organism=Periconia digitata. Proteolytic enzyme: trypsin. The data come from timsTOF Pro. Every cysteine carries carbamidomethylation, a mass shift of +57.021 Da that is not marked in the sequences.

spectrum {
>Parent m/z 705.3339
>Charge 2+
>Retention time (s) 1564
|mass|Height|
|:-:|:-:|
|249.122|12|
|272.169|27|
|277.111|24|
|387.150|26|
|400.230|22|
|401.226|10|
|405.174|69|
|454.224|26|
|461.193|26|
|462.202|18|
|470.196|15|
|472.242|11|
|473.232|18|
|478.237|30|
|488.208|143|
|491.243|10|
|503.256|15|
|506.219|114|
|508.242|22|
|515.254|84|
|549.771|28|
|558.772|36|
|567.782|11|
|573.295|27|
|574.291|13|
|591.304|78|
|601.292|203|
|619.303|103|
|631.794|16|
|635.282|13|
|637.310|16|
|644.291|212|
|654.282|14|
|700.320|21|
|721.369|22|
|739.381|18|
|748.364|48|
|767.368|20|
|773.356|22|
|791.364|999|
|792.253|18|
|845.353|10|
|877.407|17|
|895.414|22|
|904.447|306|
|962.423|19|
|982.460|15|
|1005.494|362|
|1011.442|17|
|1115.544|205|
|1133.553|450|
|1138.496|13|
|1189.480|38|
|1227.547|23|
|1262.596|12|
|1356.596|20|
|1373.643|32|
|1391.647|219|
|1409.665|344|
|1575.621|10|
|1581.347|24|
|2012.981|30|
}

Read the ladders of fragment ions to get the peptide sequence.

Converting the precursor at m/z 705.3339 (2+) to neutral mass gives 1408.653 Da.

Here is the y series, read from the C-terminus and starting from water plus a proton (19.018):
y2 272.169: +253.151 = a gap that may be P + R (this step gives no order)
y3 400.230: +128.061 = Q
y4 515.254: +115.024 = D
y5 644.291: +129.037 = E
y6 791.364: +147.073 = F
y7 904.447: +113.083 = L/I
y8 1005.494: +101.047 = T
y9 1133.553: +128.059 = Q
y10 1262.596: +129.043 = E
Remainder from the last y ion to MH+: 147.06 = F

Series: b; read from: N-terminus; start: a proton (1.007):
b? 405.174: +404.167 = a gap, not read here
b? 506.219: +101.045 = T
b? 619.303: +113.084 = L/I
b? 895.414: +276.111 = a gap that may be E + F (this step gives no order)
b? 1138.496: +243.082 = a gap that may be D + Q, or E + N, or G + W (this step gives no order)
MH+ minus water minus the last b ion: 253.15 = a gap that may be P + R (this step gives no order)

From these steps alone: FEQTLFEDQ{253.151}. Read L as L or I.

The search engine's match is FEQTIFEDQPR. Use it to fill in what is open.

Gap 253.151 -> PR (253.154)
Whole peptide: calculated 1408.662 Da, measured 1408.653.

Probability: 99%
Ion assignments: a2 = 249.122, y2 = 272.169, y3 = 400.230, b3 = 405.174, b4-H2O = 488.208, internal TIFE = 491.243, y8(2+) = 503.256, b4 = 506.219, y4 = 515.254, y9-NH3(2+) = 558.772, b5-H2O = 601.292, b5 = 619.303, y10(2+) = 631.794, y5 = 644.291, b6-H2O = 748.364, y6-H2O = 773.356, y6 = 791.364, b7-H2O = 877.407, b7 = 895.414, y7 = 904.447, y8 = 1005.494, y9-H2O = 1115.544, y9 = 1133.553, b9 = 1138.496, y10 = 1262.596, p = 1409.665